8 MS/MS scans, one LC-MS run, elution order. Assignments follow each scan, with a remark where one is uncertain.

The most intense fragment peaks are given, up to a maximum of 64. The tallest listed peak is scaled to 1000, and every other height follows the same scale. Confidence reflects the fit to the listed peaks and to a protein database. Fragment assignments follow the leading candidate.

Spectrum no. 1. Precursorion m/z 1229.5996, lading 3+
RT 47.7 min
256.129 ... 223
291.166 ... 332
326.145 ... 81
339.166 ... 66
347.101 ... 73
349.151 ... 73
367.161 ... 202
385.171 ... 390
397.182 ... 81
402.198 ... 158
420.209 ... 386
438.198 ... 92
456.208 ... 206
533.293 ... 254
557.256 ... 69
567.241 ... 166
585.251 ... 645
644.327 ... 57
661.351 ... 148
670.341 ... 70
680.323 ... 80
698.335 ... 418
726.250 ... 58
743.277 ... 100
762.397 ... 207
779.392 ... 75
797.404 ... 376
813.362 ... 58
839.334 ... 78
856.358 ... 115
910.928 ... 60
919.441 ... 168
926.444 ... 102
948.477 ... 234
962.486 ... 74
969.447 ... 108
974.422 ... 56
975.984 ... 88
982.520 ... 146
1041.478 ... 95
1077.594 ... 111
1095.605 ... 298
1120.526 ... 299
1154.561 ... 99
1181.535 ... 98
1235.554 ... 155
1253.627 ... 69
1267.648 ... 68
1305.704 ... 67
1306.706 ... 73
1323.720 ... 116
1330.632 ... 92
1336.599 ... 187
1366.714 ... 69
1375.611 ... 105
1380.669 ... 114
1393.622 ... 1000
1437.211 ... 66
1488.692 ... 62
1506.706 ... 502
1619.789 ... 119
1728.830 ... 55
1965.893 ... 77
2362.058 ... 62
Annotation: 256.129 internal-PGT, 291.166 y3+, 326.145 internal-PNN, 347.101 internal-GC(cam)E, 385.171 internal-PGTE, 397.182 internal-PNNA, 402.198 y4-H2O+, 420.209 y4+, 456.208 internal-PGTEA, 533.293 y5+, 585.251 internal-PGTEAE, 644.327 y6-NH3+, 661.351 y6+, 762.397 y7+, 813.362 b8+, 926.444 b9+, 948.477 y8+, 1120.526 y10+, 1181.535 y22++, 1235.554 y11+, 1305.704 b13-H2O+, 1306.706 b13-H2O+ M+1, 1323.720 b13+, 1330.632 y25++, 1336.599 y12+, 1375.611 y13-H2O+, 1393.622 y13+, 1488.692 y14-H2O+, 1506.706 y14+, 1619.789 y15+, 1728.830 y33++, 1965.893 y18+, 2362.058 y22+
Assignment: EVPGTEAEIVGKLPNNAGC(cam)EIIGTDGDWTQIESGK selected as M+2
Confidence in the match: 98%
Bond coverage: 18 of 34

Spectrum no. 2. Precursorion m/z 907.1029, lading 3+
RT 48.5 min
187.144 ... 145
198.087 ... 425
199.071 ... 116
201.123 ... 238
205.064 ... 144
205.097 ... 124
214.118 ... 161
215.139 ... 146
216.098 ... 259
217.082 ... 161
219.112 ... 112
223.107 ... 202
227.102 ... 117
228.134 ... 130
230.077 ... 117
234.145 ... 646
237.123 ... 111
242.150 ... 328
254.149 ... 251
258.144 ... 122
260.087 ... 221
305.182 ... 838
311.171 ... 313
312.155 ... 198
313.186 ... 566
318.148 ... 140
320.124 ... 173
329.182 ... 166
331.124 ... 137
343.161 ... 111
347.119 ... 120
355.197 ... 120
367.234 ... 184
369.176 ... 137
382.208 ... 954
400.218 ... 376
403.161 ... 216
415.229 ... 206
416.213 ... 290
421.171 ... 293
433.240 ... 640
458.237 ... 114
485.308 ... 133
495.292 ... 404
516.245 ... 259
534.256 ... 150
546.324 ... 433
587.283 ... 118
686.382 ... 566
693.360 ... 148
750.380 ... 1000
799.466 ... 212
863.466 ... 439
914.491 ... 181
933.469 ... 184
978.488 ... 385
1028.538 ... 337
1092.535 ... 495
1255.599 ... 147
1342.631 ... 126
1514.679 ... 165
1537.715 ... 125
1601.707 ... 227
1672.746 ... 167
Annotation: 187.144 internal-TI-CO, 198.087 internal-QS-H2O, 199.071 internal-DT-H2O, 201.123 internal-SI, 205.064 internal-GM(ox), 205.097 internal-GF, 215.139 internal-TI, 216.098 internal-QS, 217.082 internal-DT, 230.077 internal-ND, 234.145 y2+, 242.150 internal-LQ, 258.144 internal-SIG, 260.087 internal-SGD, 305.182 y3+, 311.171 internal-LQS-H2O, 313.186 b3+, 318.148 internal-LGM(ox), 320.124 internal-GFD, 329.182 internal-LQS, 331.124 internal-ASGD, 343.161 internal-NDL, 347.119 internal-SGDS, 382.208 b4-H2O+, 400.218 b4+, 415.229 y4-H2O+, 416.213 y4-NH3+, 421.171 internal-GFDT, 433.240 y4+, 495.292 b5-H2O+, 546.324 y5+, 686.382 y7-CH4SO+, 693.360 y6+, 750.380 y7+, 799.466 y8-CH4SO+, 863.466 y8+, 914.491 y9-CH4SO+, 933.469 b9+, 978.488 y9+, 1028.538 b10-H2O+, 1092.535 y10+, 1255.599 y11+, 1342.631 y12+, 1514.679 y14+, 1537.715 y15-CH4SO+, 1601.707 y15+, 1672.746 y16+
Assignment: ALQSIGFDTIASGDSYNDLGM(ox)IQASK selected as M+1
Confidence in the match: 99%
Bond coverage: 17 of 25

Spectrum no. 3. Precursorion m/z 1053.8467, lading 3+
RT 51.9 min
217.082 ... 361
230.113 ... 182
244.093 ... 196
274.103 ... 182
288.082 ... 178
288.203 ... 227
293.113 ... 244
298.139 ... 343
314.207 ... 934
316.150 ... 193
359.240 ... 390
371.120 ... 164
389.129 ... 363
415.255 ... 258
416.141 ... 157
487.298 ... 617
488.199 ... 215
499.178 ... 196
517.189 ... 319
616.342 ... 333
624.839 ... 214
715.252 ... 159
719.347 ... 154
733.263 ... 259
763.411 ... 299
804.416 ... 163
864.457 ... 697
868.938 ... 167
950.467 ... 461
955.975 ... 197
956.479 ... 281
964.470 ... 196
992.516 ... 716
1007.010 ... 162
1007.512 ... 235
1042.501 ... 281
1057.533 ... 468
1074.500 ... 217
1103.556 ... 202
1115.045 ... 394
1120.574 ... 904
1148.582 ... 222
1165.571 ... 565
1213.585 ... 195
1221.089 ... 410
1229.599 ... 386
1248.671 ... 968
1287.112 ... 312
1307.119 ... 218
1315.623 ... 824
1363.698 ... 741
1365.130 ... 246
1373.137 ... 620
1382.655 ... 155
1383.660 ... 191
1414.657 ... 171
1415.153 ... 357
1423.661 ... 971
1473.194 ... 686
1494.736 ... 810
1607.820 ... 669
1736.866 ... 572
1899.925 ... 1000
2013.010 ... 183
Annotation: 217.082 internal-TN(deam), 230.113 internal-QT, 244.093 internal-DQ, 274.103 internal-TN(deam)G, 288.082 internal-N(deam)GD, 288.203 y2+, 293.113 internal-YE, 298.139 internal-VTN(deam)-H2O, 314.207 b3+, 316.150 internal-VTN(deam), 359.240 y3+, 389.129 internal-TN(deam)GD, 415.255 b4+, 416.141 internal-N(deam)GDQ, 487.298 y4+, 616.342 y5+, 624.839 y10++, 763.411 y6+, 804.416 y13++, 864.457 y7+, 868.938 y14++, 950.467 y15++, 992.516 y8+, 1007.010 y16++, 1007.512 y16++ M+1, 1057.533 y17++, 1103.556 y9-NH3+, 1115.045 y18++, 1120.574 y9+, 1165.571 y19++, 1221.089 y20-NH3++, 1229.599 y20++, 1248.671 y10+, 1287.112 y21++, 1307.119 y22-NH3++, 1315.623 y22++, 1363.698 y11+, 1373.137 y23++, 1414.657 y24-H2O++, 1415.153 y24-NH3++, 1423.661 b13+, 1473.194 y25++, 1494.736 y12+, 1607.820 y13+, 1736.866 y14+, 1899.925 y15+, 2013.010 y16+
Assignment: TIVTN(deam)GDQTDTIYELMDKQQTFEQALR
Confidence in the match: 90%
Mass error: +3.3 ppm; Bond coverage: 24 of 26

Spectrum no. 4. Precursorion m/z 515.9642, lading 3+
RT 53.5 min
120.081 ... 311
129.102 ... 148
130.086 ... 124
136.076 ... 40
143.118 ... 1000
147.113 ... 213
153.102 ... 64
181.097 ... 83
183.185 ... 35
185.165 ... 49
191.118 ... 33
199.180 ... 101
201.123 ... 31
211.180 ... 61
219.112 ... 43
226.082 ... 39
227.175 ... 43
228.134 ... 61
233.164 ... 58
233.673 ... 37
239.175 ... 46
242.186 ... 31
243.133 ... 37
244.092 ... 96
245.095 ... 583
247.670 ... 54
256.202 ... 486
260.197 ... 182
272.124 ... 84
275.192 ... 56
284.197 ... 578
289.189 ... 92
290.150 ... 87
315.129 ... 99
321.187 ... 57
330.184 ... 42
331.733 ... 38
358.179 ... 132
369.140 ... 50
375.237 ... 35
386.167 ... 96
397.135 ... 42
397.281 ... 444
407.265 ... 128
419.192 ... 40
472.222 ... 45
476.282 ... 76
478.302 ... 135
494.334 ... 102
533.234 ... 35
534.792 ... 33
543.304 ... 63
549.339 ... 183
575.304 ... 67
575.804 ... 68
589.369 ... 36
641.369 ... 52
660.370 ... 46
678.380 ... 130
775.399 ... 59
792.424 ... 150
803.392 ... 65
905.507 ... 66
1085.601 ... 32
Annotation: 120.081 F immonium, 129.102 y1-H2O+, 130.086 y1-NH3+, 143.118 a1+, 147.113 y1+, 191.118 internal-AF-CO, 199.180 internal-LI-CO, 219.112 internal-AF, 226.082 internal-NE-H2O, 227.175 internal-LI, 228.134 internal-IN, 242.186 y2-H2O+, 244.092 internal-NE, 245.095 internal-PM(ox), 256.202 a2+, 260.197 y2+, 272.124 internal-EAA, 284.197 b2+, 290.150 internal-AAF, 315.129 internal-NEA, 358.179 internal-IPM(ox), 386.167 internal-NEAA, 397.281 b3+, 407.265 y3+, 419.192 internal-EAAF, 472.222 internal-PM(ox)IN, 478.302 y4+, 494.334 b4+, 543.304 y10-CH4SO++, 549.339 y5+, 575.304 y10++, 575.804 y10++ M+1, 641.369 b5+, 660.370 y6-H2O+, 678.380 y6+, 775.399 y7-NH3+, 792.424 y7+, 905.507 y8+, 1085.601 y10-CH4SO+
Assignment: (cam)-ILIPM(ox)INEAAFIK
Confidence in the match: 75%

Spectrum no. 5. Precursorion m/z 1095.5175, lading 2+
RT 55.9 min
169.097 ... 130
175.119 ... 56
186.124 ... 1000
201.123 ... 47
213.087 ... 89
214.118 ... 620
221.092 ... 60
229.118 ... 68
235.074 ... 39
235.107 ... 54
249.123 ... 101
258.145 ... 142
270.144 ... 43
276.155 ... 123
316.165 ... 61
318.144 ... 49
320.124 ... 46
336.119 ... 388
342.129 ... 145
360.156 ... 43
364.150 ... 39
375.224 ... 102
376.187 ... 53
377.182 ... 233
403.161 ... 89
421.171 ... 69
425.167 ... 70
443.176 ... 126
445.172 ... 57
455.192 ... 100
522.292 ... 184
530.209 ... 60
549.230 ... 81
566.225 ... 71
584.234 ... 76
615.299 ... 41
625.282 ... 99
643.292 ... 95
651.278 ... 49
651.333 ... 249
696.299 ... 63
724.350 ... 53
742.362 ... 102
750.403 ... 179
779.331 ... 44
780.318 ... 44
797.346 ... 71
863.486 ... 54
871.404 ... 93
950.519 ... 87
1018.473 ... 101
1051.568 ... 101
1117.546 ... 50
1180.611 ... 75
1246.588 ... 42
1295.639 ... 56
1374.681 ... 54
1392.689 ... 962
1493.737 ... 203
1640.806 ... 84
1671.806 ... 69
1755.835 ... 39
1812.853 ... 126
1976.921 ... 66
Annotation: 186.124 a2+, 201.123 internal-SL, 213.087 internal-PD, 214.118 b2+, 221.092 internal-YG, 229.118 internal-VE, 249.123 internal-FT, 258.145 y2-H2O+, 276.155 y2+, 320.124 internal-GDF, 336.119 internal-YGD, 342.129 internal-PDE, 360.156 b3-NH3+, 364.150 internal-DFT, 375.224 y3+, 376.187 internal-VEF, 377.182 b3+, 421.171 internal-GDFT, 443.176 internal-TPDE, 522.292 y4+, 530.209 internal-PDETS, 549.230 b5+, 643.292 internal-PDETSL, 651.333 y5+, 696.299 b6+, 750.403 y6+, 779.331 b7-H2O+, 780.318 b7-NH3+, 797.346 b7+, 863.486 y7+, 950.519 y8+, 1051.568 y9+, 1180.611 y10+, 1295.639 y11+, 1374.681 y12-H2O+, 1392.689 y12+, 1493.737 y13+, 1640.806 y14+, 1755.835 y15+, 1812.853 y16+
Assignment: NVYGDFTPDETSLVEFVEK selected as M+1
Confidence in the match: 99%
Bond coverage: 16 of 18

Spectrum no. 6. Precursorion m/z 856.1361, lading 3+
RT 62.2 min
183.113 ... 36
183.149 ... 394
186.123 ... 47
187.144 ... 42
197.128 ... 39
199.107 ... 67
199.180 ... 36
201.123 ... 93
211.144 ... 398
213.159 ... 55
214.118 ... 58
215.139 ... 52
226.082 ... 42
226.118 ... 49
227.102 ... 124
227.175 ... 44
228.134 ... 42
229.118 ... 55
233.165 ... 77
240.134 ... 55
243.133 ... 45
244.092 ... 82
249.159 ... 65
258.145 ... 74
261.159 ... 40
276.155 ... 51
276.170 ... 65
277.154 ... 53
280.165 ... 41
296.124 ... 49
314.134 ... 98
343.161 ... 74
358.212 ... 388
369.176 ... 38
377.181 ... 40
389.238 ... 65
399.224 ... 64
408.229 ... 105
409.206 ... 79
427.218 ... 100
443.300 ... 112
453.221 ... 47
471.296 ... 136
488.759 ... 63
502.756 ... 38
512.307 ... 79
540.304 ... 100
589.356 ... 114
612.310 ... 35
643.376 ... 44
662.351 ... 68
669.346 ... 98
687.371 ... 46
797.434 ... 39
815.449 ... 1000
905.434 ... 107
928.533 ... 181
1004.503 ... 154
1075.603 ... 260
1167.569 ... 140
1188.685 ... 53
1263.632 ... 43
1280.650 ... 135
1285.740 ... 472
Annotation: 183.113 internal-SL-H2O, 183.149 internal-LP-CO, 186.123 internal-NV-CO, 199.107 internal-PE-CO, 199.180 internal-LL-CO, 201.123 internal-SL, 211.144 internal-LP, 214.118 internal-NV, 215.139 internal-LE-CO, 226.082 internal-EN-H2O, 227.102 internal-PE, 227.175 internal-LL, 229.118 internal-VE, 233.165 internal-LF-CO, 243.133 internal-LE, 244.092 internal-EN, 249.159 internal-YL-CO, 258.145 y2-H2O+, 261.159 internal-LF, 276.155 y2+, 276.170 b2+, 277.154 internal-YL, 296.124 internal-PES-H2O, 314.134 internal-PES, 343.161 internal-VEN, 358.212 internal-PLF, 377.181 internal-NVY, 389.238 y3+, 399.224 y7-H2O++, 408.229 y7++, 427.218 internal-IPES, 453.221 b8++, 471.296 internal-LPLF, 502.756 b9++, 540.304 internal-PESLL, 589.356 y5+, 643.376 y11++, 662.351 b6+, 669.346 internal-PESLLE, 797.434 y7-H2O+, 815.449 y7+, 905.434 b8+, 928.533 y8+, 1004.503 b9+, 1075.603 y9+, 1167.569 b10+, 1188.685 y10+, 1263.632 b11-NH3+, 1280.650 b11+, 1285.740 y11+
Assignment: FKETGVENVYLPLFIPESLLEK selected as M+1
Confidence in the match: 99%
Bond coverage: 13 of 21

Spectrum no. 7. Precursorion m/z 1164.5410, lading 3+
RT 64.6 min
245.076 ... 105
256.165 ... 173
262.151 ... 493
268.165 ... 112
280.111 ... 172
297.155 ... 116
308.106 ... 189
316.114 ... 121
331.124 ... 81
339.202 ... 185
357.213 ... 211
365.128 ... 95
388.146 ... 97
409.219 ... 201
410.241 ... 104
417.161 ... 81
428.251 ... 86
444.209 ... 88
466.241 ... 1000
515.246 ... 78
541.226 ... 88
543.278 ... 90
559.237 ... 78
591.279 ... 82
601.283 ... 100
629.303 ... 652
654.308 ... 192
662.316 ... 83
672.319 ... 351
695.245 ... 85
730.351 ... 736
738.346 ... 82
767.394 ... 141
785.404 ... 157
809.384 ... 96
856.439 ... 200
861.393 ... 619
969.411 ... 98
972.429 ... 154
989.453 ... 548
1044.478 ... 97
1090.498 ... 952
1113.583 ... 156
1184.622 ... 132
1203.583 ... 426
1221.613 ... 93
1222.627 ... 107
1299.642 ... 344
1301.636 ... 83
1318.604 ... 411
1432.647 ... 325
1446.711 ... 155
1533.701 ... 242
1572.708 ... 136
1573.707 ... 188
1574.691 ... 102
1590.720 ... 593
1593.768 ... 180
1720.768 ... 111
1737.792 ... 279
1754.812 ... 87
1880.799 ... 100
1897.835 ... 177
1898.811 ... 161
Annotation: 245.076 internal-DE, 256.165 b3+, 262.151 y2+, 280.111 internal-FC(cam)-CO, 308.106 internal-FC(cam), 316.114 internal-ADE, 331.124 internal-TND, 339.202 b4-H2O+, 357.213 b4+, 365.128 internal-C(cam)FG, 388.146 internal-GTND, 409.219 y3+, 410.241 b5-H2O+, 417.161 internal-TADE, 428.251 b5+, 444.209 internal-KEAD, 466.241 y4+, 543.278 b6+, 629.303 y5+, 654.308 b7-H2O+, 672.319 b7+, 730.351 y6+, 767.394 b8-H2O+, 785.404 b8+, 856.439 b9+, 861.393 y7+, 972.429 y8-NH3+, 989.453 y8+, 1090.498 y9+, 1113.583 b11+, 1184.622 b12+, 1203.583 y10+, 1299.642 b13+, 1318.604 y11+, 1432.647 y12+, 1446.711 b14+, 1533.701 y13+, 1572.708 y14-H2O+, 1573.707 y14-NH3+, 1590.720 y14+, 1593.768 b15+, 1720.768 y15-NH3+, 1737.792 y15+, 1880.799 y16-NH3+, 1897.835 y16+
Assignment: AALTADEIAKEADFFC(cam)FGTNDLTQMTYGFSR selected as M+1
Confidence in the match: 99%
Bond coverage: 26 of 30

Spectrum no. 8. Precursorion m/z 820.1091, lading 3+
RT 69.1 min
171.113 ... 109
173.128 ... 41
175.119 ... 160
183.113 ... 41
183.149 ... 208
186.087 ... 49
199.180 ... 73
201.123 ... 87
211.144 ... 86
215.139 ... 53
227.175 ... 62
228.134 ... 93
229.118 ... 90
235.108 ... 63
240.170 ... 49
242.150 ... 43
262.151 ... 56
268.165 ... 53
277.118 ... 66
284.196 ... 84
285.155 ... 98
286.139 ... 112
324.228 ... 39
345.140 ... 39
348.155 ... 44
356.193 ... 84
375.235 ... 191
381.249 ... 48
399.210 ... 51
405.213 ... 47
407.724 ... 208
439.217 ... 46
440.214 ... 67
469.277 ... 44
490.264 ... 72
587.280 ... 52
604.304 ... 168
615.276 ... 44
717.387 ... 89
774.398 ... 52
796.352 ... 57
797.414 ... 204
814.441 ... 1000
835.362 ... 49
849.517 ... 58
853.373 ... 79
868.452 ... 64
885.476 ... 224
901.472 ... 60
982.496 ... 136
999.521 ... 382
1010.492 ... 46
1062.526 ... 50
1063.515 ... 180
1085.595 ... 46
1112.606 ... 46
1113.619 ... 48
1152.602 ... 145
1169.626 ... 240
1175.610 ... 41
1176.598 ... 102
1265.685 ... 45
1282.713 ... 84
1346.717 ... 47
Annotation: 171.113 b2+, 173.128 internal-LS-CO, 175.119 y1+, 183.113 internal-LS-H2O, 183.149 internal-PI-CO, 186.087 internal-NA, 199.180 internal-IL-CO, 201.123 internal-LS, 211.144 internal-PI, 227.175 internal-IL, 228.134 internal-LN, 229.118 internal-DL, 235.108 internal-AY, 262.151 y2+, 268.165 internal-GPI, 277.118 internal-FE, 284.196 internal-LLG, 285.155 internal-GLN, 286.139 b3+, 324.228 internal-PIL, 348.155 internal-FEA, 356.193 internal-GLNA, 375.235 y3+, 381.249 internal-GPIL, 399.210 y7-NH3++, 407.724 y7++, 440.214 internal-PIND, 490.264 y4+, 587.280 y5-NH3+, 604.304 y5+, 615.276 b6-H2O+, 717.387 y6+, 796.352 b7+, 797.414 y7-NH3+, 814.441 y7+, 835.362 b8-H2O+, 853.373 b8+, 868.452 y8-NH3+, 885.476 y8+, 982.496 y9-NH3+, 999.521 y9+, 1063.515 b10+, 1112.606 y10+, 1113.619 y10+ M+1, 1152.602 y11-NH3+, 1169.626 y11+, 1176.598 b11+, 1265.685 y12-NH3+, 1282.713 y12+
Assignment: LGN(deam)FEAYGPILLGLNAPINDLSR
Confidence in the match: 90%
Mass error: +6.1 ppm; Bond coverage: 17 of 22

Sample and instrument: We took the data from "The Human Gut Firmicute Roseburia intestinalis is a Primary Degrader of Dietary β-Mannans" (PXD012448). Sample species: Roseburia intestinalis L1-82. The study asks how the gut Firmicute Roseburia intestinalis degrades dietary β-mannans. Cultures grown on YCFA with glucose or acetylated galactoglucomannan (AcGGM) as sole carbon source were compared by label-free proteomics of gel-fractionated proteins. The protease here was trypsin. The mass spectrometer used was Q Exactive, with HCD as the fragmentation method.